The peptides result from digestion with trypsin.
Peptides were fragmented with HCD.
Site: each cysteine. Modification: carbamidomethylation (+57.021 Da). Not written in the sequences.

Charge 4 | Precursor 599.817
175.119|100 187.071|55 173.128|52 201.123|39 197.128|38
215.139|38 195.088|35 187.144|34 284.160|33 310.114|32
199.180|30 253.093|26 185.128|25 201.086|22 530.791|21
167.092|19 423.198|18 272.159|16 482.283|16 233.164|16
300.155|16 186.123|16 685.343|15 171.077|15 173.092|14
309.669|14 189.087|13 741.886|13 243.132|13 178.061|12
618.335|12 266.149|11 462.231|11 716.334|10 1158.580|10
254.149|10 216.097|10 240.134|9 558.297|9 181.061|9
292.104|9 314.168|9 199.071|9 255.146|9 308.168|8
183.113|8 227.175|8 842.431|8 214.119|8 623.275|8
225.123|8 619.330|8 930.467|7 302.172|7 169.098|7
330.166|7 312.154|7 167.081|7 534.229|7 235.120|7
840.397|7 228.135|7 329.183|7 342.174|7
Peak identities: y1 at 175.119; y5 at 618.335; y5^2+ at 309.669; y9^2+ at 530.791; y12^2+ at 685.343; y13^2+ at 741.886; b2 at 187.071; b3 at 300.155; y6-NH3 at 716.334; y8-NH3 at 930.467; y10-NH3 at 1158.580; a3 at 272.159; internal LTS-H2O at 284.160; internal LTS at 302.172; internal GHD at 310.114; internal DLT-H2O at 312.154; internal LAE at 314.168; internal DLT at 330.166; internal LGHD at 423.198
Leading candidate: GEILTSLAELGHDLTLDEASRR
Reliability: good, 90%
Close rivals: none close
Modifications: none
Monoisotopic mass: 2395.2343 Da
Intensity explained: 37%
Backbone bonds with an ion: 7 of 21
Order not shown by the fragments: G1-E2, L4-E9, G11-D13, L14-D17, E18-R21